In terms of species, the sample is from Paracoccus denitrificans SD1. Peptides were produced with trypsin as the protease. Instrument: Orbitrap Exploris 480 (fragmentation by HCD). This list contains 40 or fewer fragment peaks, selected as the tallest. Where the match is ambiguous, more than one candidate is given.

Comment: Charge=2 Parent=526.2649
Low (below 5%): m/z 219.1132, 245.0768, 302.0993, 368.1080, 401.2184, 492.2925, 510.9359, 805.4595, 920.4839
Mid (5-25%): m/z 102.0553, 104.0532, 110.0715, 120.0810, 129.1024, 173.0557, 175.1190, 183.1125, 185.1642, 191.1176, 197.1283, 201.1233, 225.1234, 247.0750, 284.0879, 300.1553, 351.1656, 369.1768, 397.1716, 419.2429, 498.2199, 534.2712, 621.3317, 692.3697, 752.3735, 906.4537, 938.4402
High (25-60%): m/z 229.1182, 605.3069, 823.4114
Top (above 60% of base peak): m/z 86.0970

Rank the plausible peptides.
MDLAEAVFR
Assignment confidence: 0.98
Could also be: none in contention

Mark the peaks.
[(175.1190, "y1"), (492.2925, "y4"), (621.3317, "y5"), (692.3697, "y6"), (805.4595, "y7"), (920.4839, "y8"), (247.0750, "b2"), (86.0970, "imm L/I"), (102.0553, "imm E"), (104.0532, "imm M"), (120.0810, "imm F")]
Probably mixed in: LDAFADLMR/2 at m/z 526.27, with b2 229.1182, b3 300.1553, y3 419.2429, y4 534.2712, y5 605.3069, y6 752.3735, y7 823.4114, y8 938.4402